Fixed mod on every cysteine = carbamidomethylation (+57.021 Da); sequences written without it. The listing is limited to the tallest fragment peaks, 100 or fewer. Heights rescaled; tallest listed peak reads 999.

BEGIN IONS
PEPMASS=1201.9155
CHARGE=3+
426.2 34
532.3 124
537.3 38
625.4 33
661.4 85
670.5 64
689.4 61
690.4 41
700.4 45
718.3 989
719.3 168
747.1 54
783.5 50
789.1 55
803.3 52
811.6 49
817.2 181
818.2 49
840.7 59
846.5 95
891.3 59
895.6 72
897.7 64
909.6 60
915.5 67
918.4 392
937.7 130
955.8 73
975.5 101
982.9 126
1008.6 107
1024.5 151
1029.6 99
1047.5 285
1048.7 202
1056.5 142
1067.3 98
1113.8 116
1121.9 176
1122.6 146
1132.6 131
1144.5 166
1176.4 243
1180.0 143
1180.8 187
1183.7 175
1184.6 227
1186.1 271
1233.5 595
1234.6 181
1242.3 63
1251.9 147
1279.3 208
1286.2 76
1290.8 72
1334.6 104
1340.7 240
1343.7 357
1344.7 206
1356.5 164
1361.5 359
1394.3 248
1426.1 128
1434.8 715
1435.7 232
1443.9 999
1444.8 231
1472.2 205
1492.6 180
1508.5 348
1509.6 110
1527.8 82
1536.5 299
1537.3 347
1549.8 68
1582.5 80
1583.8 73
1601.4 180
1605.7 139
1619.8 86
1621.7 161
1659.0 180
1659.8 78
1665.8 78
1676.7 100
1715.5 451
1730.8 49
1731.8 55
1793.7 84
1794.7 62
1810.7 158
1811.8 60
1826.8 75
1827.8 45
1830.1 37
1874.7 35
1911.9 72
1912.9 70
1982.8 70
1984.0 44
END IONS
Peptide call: no confident match
Neutral mass: 3602.725 Da

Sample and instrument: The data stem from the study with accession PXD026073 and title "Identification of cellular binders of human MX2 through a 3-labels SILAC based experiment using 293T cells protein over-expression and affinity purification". Species sampled: Homo sapiens. Digestion protease: trypsin. The instrument was LTQ Orbitrap Velos. Expect fragment mass errors of up to 0.5 m/z.